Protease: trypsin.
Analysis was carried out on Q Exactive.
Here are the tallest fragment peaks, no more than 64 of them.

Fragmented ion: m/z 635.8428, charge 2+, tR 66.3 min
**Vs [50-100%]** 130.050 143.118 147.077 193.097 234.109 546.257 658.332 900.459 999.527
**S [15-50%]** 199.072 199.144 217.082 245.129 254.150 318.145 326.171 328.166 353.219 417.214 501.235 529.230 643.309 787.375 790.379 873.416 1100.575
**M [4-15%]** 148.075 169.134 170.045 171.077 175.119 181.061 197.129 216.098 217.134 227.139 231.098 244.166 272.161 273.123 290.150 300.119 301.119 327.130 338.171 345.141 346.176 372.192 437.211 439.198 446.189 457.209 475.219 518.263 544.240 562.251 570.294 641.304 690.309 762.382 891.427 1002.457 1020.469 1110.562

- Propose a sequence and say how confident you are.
  (+57.02)-LTVIEPAWER
Assignment confidence: fairly confident

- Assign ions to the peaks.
  143.118,a1
175.119,y1
244.166,a2
254.150,b2-H2O
272.161,b2
353.219,b3-H2O
641.304,y5-NH3
658.332,y5
787.375,y6
900.459,y7
999.527,y8
1100.575,y9